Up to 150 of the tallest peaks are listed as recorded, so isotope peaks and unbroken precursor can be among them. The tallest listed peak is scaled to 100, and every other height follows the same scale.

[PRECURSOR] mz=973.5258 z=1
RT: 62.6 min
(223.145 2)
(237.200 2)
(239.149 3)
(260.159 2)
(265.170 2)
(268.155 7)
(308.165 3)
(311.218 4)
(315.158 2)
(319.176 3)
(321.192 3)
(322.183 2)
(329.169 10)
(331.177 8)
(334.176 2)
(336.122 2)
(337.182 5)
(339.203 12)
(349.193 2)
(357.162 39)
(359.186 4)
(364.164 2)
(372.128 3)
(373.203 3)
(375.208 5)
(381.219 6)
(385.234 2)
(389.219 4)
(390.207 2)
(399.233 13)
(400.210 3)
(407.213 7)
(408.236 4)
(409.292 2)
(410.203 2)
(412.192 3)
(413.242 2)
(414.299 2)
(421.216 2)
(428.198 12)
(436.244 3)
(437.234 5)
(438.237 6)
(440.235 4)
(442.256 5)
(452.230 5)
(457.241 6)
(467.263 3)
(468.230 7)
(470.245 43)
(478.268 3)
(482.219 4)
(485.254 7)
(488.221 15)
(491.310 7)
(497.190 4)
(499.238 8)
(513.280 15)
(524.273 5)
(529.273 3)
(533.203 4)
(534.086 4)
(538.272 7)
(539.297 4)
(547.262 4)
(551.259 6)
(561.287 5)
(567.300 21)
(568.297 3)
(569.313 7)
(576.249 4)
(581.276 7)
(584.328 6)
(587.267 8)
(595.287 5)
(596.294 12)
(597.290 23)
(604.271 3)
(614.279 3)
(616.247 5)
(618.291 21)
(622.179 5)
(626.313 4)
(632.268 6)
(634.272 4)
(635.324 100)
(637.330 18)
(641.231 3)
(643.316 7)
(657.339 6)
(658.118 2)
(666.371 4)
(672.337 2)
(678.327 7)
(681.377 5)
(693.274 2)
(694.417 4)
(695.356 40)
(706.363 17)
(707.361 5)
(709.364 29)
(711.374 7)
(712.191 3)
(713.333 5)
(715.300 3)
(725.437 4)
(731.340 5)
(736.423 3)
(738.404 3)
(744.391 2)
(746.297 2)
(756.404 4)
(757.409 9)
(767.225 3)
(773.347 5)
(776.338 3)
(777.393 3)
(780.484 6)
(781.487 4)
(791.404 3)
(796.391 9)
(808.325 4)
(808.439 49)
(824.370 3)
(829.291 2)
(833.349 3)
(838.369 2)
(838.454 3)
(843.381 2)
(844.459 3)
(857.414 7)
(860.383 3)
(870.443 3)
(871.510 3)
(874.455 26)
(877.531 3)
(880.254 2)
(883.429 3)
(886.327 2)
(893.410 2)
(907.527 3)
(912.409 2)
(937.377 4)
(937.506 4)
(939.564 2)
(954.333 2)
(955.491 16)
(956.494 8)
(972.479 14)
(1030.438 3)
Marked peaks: y4 (538.272); y5 (635.324); y6 (706.363); y7 (777.393); y8 (874.455); b4 (339.203); b6 (567.300); b7 (695.356); b8 (808.439); y3-H2O (389.219); y5-NH3 (618.291); y8-NH3 (857.414); b4-H2O (321.192); b7-NH3 (678.327); b8-NH3 (791.404); a6 (539.297); prec-H2O (955.491); int(PAAP) (337.182); int(PMQ) (357.162); int(APMQ) (428.198); int(PAAPM) (468.230); int(PMQL) (470.245); int(PAAPMQ) (596.294); b6 iso1 (568.297); y6 iso1 (707.361); prec-H2O iso1 (956.494)
Putative IDs:
#1 VPAAPMQLF [confident]
Elemental formula: C46H72N10O11S; Precursor mass error: +8.5 ppm; Share of listed intensity explained: 45%; Observed mass: 972.519 Da

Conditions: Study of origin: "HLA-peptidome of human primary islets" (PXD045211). Sample species: Homo sapiens. Conditions of this sample: material: pancreatic islets; clinical group: non-diabetic donor; treatment: none (untreated); extract: HLA class I-bound peptides (W6/32 immunoprecipitation). Note that the peptides were measured with no protease digestion. Measurements were performed with timsTOF SCP as the instrument.